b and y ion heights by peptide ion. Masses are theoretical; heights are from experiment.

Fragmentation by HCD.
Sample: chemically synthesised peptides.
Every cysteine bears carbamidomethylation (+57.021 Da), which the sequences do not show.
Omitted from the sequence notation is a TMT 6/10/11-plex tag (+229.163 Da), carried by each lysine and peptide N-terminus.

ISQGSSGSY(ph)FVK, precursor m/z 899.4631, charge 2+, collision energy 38
343.254 670 = b1, 376.276 1000 = y1, 430.286 290 = b2
475.344 230 = y2, 558.345 210 = b3, 615.366 140 = b4
622.413 180 = y3, 702.398 120 = b5, 789.430 90 = b6
846.452 60 = b7, 865.442 50 = y4, 933.484 60 = b8
952.474 40 = y5, 1009.496 80 = y6, 1096.528 90 = y7
1176.514 30 = b9, 1183.560 40 = y8, 1240.581 70 = y9
1323.582 40 = b10, 1422.650 50 = b11, 1455.672 70 = y11

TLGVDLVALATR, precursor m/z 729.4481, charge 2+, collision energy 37
175.119 1000 = y1, 276.167 60 = y2, 331.218 520 = b1
347.204 80 = y3, 444.302 260 = b2, 460.288 70 = y4
501.323 190 = b3, 531.325 100 = y5, 600.392 120 = b4
715.419 860 = b5, 743.477 850 = y7, 828.503 460 = b6
858.504 170 = y8, 927.571 280 = b7, 957.573 110 = y9
998.608 370 = b8, 1014.594 600 = y10, 1111.692 150 = b9
1127.678 360 = y11, 1182.729 80 = b10

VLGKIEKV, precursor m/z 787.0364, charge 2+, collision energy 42
329.239 1000 = b1, 428.805 80 = b4++, 442.323 480 = b2
475.344 420 = y2, 499.344 180 = b3, 549.868 110 = b6++
566.379 50 = y6++, 604.387 330 = y3, 622.921 160 = y7++
717.471 230 = y4, 728.497 90 = b7++, 856.602 550 = b4
969.686 150 = b5, 1074.729 80 = y5, 1098.729 200 = b6
1131.750 220 = y6, 1244.834 350 = y7

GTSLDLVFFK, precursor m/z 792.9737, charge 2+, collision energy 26
287.192 90 = b1, 376.276 310 = y1, 388.239 90 = b2
475.271 100 = b3, 523.344 320 = y2, 588.355 190 = b4
670.413 480 = y3, 703.382 1000 = b5, 769.481 230 = y4
816.466 250 = b6, 882.565 770 = y5, 915.535 480 = b7
997.592 200 = y6, 1062.603 240 = b8, 1110.676 80 = y7
1197.708 90 = y8, 1209.672 200 = b9, 1298.756 50 = y9

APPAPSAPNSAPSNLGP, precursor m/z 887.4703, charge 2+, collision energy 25
116.071 43 = y1, 173.092 65 = y2, 286.176 33 = y3
301.207 283 = b1, 566.350 294 = b4, 584.304 641 = y6
742.373 22 = y8, 750.435 65 = b6, 821.472 489 = b7
953.469 109 = y10, 1032.568 87 = b9, 1119.600 98 = b10
1190.637 1000 = b11, 1208.591 54 = y13, 1374.721 33 = b13
1473.733 87 = y16, 1488.764 54 = b14

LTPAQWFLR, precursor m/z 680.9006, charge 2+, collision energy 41
175.119 830 = y1, 288.203 120 = y2, 343.254 770 = b1
435.271 100 = y3, 444.302 690 = b2, 459.253 10 = y7++
612.392 400 = b4, 621.351 120 = y4, 740.450 1000 = b5
749.409 70 = y5, 820.446 80 = y6, 917.499 690 = y7
926.530 220 = b6, 1018.547 280 = y8, 1073.598 80 = b7

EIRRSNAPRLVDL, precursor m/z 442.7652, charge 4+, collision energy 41
132.102 426 = y1, 247.129 192 = y2, 262.171 106 = b4+++
314.703 43 = b3++, 329.196 149 = b6+++, 352.875 106 = b7+++
359.213 1000 = b1, 385.226 149 = b8+++, 392.753 43 = b4++
432.921 638 = y11+++, 436.269 106 = b5++, 437.260 383 = b9+++
470.616 170 = y12+++, 474.955 149 = b10+++, 493.291 362 = b6++
507.977 106 = b11+++, 528.809 43 = b7++, 546.320 106 = b12+++
577.336 234 = b8++, 712.435 128 = y6

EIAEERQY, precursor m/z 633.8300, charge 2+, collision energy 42
182.081 150 = y1, 310.140 70 = y2, 359.213 820 = b1
466.241 330 = y3, 472.297 680 = b2, 479.264 270 = b6++
543.334 760 = b3, 595.283 470 = y4, 672.377 1000 = b4
724.326 50 = y5, 795.363 230 = y6, 801.419 490 = b5
908.447 350 = y7